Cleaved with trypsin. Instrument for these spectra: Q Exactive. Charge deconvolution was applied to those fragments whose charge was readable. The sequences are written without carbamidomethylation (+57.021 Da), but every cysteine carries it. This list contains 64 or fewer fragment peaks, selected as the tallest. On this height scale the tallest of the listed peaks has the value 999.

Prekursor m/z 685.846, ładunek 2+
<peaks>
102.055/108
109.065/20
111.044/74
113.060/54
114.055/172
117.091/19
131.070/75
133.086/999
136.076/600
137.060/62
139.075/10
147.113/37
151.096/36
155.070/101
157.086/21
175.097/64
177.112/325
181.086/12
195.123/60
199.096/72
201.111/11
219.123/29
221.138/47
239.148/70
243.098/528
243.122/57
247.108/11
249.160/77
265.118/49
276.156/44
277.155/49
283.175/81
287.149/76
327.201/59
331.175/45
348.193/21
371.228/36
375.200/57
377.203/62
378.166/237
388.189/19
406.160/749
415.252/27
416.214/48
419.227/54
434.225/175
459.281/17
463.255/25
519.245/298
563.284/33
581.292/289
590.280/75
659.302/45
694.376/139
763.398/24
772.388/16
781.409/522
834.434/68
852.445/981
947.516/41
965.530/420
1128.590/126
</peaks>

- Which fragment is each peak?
  852.45  y8
406.16  b3
136.08  imm Y
243.10  b2
781.41  y7
965.53  y9
519.25  b4
581.29  y5
378.17  a3
434.23  y4
114.06  b1
694.38  y6
1128.59  y10
102.06  imm E
249.16  internal YL-CO
590.28  b5
834.43  y8-H2O
377.20  y3
419.23  internal ASIF
277.16  internal YL
416.21  y4-H2O
659.30  b6-H2O
276.16  y2
947.52  y9-H2O
147.11  y1
563.28  y5-H2O
763.40  y7-H2O
348.19  internal YLA
772.39  b7-H2O

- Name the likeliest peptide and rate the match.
  1. (+42.01)-AEYLASIFGTEK: 99%

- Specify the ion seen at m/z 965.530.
  m/z 965.530 = y9; the last 9 residues (LASIFGTEK), charge 1+.